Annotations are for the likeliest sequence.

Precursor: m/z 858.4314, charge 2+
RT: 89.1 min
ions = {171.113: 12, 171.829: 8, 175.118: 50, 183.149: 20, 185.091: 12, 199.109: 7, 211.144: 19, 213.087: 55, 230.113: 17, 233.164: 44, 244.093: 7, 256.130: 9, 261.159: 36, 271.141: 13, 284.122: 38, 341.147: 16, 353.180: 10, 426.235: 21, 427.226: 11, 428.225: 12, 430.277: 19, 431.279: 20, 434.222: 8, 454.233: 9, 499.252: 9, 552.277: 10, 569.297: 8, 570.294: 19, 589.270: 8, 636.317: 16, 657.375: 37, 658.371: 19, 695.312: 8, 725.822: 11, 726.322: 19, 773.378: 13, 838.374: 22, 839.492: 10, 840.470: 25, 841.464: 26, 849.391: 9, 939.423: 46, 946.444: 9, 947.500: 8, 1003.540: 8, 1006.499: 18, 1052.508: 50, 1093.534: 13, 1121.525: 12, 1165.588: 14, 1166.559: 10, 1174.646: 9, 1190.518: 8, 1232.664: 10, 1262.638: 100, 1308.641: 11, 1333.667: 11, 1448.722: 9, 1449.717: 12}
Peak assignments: y1+ at 175.118; y3+ at 434.222; y5+ at 636.317; y7+ at 838.374; y8+ at 939.423; y9+ at 1052.508; y10+ at 1165.588; y11+ at 1262.638; y12+ at 1333.667; y13+ at 1448.722; y14++ at 773.378; b2+ at 171.113; b5+ at 454.233; a5+ at 426.235; int PDA at 284.122; y13+ isotope at 1449.717
Likeliest peptide: GLPDAPILTSDTTVC[+57.0215]R [0.99]
Modified residues: carbamidomethylation on C15 | Molecular formula: C72H122N20O26S | Theoretical neutral mass: 1714.8560 Da | Cleavages seen: 11 of 15 | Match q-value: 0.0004 | Source protein: dTTP/UTP pyrophosphatase (Rmet_0779, Q1LQB1) | Location: 71-86 | Organism: Cupriavidus metallidurans | Observed mass: 1714.848 Da | Order taken from the database: G1-L2, S10-D11, V14-C15

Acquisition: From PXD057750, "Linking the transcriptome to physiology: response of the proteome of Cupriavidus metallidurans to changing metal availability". The sample under study is from Cupriavidus metallidurans CH34. Recorded for this sample: medium: Tris-buffered mineral salt medium with sodium gluconate. Protease for the digest: trypsin. Run on Orbitrap Exploris 480, fragmented with HCD.